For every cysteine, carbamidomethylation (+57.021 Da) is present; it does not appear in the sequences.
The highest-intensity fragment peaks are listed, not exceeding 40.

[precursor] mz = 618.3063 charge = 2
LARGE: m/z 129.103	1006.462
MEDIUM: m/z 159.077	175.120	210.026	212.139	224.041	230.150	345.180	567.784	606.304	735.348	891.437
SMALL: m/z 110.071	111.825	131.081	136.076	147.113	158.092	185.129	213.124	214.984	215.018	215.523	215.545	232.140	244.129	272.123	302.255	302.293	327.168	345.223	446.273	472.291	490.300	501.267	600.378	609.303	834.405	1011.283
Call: TKDGVECTLGR
Assignment confidence: 0.99
Modifications: only the fixed ones
Theoretical neutral mass: 1234.5976 Da
Precursor error: +0.4 ppm
Share of listed intensity explained: 55%
Cleavages seen: 10 of 10
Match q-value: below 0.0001
Protein match: Plastid lipid-associated protein/fibrillin conserved domain-containing protein (Esi_0033_0059, D7FXJ9)
Taxon: Ectocarpus siliculosus
Precursor neutral mass: 1234.598 Da
Stretches of unproven order: none
Peak identities: y9 = 1006.46; y8 = 891.44; b2 = 230.15; y6 = 735.35; y10++ = 567.78; b3 = 345.18; y5 = 606.30; y1 = 175.12; b2-H2O = 212.14; p-H2O++ = 609.30; internal DGV = 272.12; y7 = 834.41; y2 = 232.14; b3-H2O = 327.17; b5 = 501.27; y3 = 345.22; y4 = 446.27; internal KD = 244.13; b2-NH3 = 213.12; y1-NH3 = 158.09

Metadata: The biological source of the sample is Ectocarpus siliculosus. Sample conditions: strain: Ec32; material: histones from isolated nuclei; extract: acid-extracted histones, SDS-PAGE gel band, protease digest. The proteins were cleaved with trypsin. Fragment spectra were generated by HCD and measured on Q Exactive HF-X.